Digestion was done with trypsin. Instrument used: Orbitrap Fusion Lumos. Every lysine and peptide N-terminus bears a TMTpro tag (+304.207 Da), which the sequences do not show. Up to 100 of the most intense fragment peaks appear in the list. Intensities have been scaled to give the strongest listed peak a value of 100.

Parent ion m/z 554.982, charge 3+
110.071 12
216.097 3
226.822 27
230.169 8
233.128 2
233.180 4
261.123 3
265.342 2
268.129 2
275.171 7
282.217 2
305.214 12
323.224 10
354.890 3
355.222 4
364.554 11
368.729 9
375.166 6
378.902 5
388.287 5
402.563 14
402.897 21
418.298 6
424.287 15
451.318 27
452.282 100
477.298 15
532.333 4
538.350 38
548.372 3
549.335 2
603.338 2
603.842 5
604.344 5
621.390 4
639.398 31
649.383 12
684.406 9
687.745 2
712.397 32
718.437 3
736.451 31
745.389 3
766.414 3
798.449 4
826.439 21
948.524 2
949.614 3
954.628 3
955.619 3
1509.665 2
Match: FPYNTPTSK (high)
Mods: only the fixed ones
Formula: C65[13C]14H121N13[15N]4O21
Calculated monoisotopic mass: 1661.9274 Da
Cleavages seen: 8 of 8
Neutral mass: 1661.924 Da
Residues whose order the peaks leave open: none
Peaks accounted for: 216.097 [int(NT)], 233.128 [int(PY-28)], 261.123 [int(PY)], 305.214 [whole tag], 368.729 [y4^2], 375.166 [int(PYN)], 424.287 [a1], 451.318 [y1], 452.282 [b1], 538.350 [y2], 549.335 [b2], 621.390 [y3-18], 639.398 [y3], 684.406 [a3], 712.397 [b3], 718.437 [y4-18], 736.451 [y4], 798.449 [a4], 826.439 [b4]